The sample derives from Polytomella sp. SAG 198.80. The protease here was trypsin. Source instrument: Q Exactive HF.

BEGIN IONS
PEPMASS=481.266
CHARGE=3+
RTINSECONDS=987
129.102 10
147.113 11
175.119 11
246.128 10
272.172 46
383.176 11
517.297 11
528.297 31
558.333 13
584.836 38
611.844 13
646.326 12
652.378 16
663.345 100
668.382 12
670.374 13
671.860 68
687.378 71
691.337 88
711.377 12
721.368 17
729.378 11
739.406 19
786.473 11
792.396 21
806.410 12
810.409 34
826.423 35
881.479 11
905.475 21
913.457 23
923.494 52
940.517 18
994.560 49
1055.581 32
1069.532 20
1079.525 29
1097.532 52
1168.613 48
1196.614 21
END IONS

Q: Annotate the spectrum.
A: 129.10 -> y1-H2O, 147.11 -> y1, 246.13 -> a2, 517.30 -> y5, 528.30 -> y10²⁺, 584.84 -> y11²⁺, 663.35 -> y12-NH3²⁺, 671.86 -> y12²⁺, 729.38 -> y7, 1055.58 -> y10, 1168.61 -> a11, 1196.61 -> b11

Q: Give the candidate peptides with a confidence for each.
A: VC[Propionamide]IGLRPDSPSVK
Estimated probability: 0.90